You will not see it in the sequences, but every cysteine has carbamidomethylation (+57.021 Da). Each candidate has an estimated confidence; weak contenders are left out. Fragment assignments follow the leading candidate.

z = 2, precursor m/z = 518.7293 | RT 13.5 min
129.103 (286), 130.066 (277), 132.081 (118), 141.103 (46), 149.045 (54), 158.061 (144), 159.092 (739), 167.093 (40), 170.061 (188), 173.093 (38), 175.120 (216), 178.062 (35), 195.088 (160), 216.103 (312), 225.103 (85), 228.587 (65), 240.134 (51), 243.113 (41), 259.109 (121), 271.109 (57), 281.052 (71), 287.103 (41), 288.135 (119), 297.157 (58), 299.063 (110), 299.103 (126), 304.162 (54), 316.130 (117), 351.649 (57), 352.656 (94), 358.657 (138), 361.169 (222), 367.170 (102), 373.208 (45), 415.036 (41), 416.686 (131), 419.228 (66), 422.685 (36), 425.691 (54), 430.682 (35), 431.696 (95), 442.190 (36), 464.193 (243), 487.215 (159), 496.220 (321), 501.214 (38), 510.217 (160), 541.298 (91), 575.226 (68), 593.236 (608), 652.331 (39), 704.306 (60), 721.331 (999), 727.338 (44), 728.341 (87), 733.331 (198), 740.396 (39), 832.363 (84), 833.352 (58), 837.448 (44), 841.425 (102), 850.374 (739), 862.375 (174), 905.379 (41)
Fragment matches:
721.331 → y5
159.092 → imm W
850.374 → y6
593.236 → y4
464.193 → y3
361.169 → y5(2+)
175.120 → y1
510.217 → prec-NH3(2+)
416.686 → y6-H2O(2+)
288.135 → a2
316.130 → b2
352.656 → y5-NH3(2+)
832.363 → y6-H2O
575.226 → y4-H2O
704.306 → y5-NH3
833.352 → y6-NH3
425.691 → y6(2+)
304.162 → y2
Possible identities:
* WEKECER - almost certain, 99%
Monoisotopic mass: 1035.4444 Da
Precursor mass error: -0.3 ppm
Share of listed intensity explained: 51%
Measured neutral mass: 1035.444 Da

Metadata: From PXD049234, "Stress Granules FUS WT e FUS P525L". The sample material stems from Homo sapiens. Experimental condition: material: stress granule immunoprecipitate; genotype: FUS wild type; treatment: anti-GFP pull-down (GFP-G3BP1); stress: sodium arsenite 0.5 mM. Protein digestion was performed with trypsin. Data were collected with HCD fragmentation on Orbitrap Exploris 480.